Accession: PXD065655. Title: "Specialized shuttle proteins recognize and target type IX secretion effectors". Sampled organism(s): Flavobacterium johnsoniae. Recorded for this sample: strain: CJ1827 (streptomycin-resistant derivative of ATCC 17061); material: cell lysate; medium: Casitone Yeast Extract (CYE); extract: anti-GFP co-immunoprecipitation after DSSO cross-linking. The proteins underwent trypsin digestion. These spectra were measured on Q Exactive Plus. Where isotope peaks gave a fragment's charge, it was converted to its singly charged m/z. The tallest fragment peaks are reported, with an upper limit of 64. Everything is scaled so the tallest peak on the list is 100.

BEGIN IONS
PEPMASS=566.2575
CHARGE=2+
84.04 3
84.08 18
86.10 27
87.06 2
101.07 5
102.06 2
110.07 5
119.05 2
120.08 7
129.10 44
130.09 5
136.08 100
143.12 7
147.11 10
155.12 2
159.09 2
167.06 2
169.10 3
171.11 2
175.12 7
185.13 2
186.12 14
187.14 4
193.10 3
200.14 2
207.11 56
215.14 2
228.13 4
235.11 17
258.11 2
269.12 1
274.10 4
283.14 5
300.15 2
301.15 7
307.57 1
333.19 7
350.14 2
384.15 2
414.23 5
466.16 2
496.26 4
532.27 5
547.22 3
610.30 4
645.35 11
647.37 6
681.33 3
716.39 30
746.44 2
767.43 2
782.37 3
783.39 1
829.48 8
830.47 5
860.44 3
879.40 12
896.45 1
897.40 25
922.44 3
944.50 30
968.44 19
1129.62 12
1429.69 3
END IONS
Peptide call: YAS[Formyl]TANYWK, 90%
Formula: C53H70N12O16; Precursor error: -2.5 ppm; Intensity explained: 56%; Backbone bonds with an ion: 8 of 8; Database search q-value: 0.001; Neutral mass: 1130.500 Da
Fragment assignments: imm. Y at 136.08 | a2 at 207.11 | y1-H2O at 129.10 | y7 at 897.40 | y8 at 968.44 | imm. K-NH3 at 84.08 | b2 at 235.11 | y7-H2O at 879.40 | y1 at 147.11 | y2 at 333.19 | y1-NH3 at 130.09 | y3 at 496.26 | y4 at 610.30 | y6 at 782.37 | y5 at 681.33 | imm. N at 87.06 | imm. W at 159.09